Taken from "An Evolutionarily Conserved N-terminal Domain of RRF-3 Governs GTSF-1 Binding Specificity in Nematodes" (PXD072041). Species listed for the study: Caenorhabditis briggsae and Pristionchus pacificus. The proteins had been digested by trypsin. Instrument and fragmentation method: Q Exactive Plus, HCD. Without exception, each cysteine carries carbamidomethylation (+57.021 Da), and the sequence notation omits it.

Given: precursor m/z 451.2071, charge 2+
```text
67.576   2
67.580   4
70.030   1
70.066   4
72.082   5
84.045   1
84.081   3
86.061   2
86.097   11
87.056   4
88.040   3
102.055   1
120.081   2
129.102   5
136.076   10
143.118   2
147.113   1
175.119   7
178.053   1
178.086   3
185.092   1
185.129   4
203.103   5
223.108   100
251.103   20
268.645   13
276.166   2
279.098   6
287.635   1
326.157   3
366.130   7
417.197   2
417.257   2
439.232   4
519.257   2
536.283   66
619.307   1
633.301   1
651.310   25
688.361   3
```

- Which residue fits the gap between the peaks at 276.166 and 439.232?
  For a gap of 163.066, the match is tyrosine (Y), with residue mass 163.063.

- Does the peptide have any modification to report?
  No modification to report.

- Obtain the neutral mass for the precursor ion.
  Neutral mass: 900.400 Da; formula: (m/z − 1.00728) × 2.

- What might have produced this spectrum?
  SYDPYTR [firm]

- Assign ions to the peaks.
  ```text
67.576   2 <?>
67.580   4 <?>
70.030   1 <?>
70.066   4 <imm(P)>
72.082   5 <?>
84.045   1 <?>
84.081   3 <?>
86.061   2 <?>
86.097   11 <?>
87.056   4 <?>
88.040   3 <imm(D)>
102.055   1 <?>
120.081   2 <?>
129.102   5 <?>
136.076   10 <imm(Y)>
143.118   2 <?>
147.113   1 <?>
175.119   7 <y1>
178.053   1 <?>
178.086   3 <?>
185.092   1 <?>
185.129   4 <?>
203.103   5 <?>
223.108   100 <a2>
251.103   20 <b2>
268.645   13 <y4^2+>
276.166   2 <y2>
279.098   6 <YD internal>
287.635   1 <?>
326.157   3 <y5^2+>
366.130   7 <b3>
417.197   2 <?>
417.257   2 <?>
439.232   4 <y3>
519.257   2 <y4-17>
536.283   66 <y4>
619.307   1 <?>
633.301   1 <y5-18>
651.310   25 <y5>
688.361   3 <?>
```

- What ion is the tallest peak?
  It is a2 at m/z 223.108: the first 2 residues (SY), charge 1+, minus CO.

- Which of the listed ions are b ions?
  b2 and b3.

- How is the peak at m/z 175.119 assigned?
  m/z 175.119 = y1; the last residue (R), charge 1+.

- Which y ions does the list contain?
  y1, y2, y3, y4 and y5.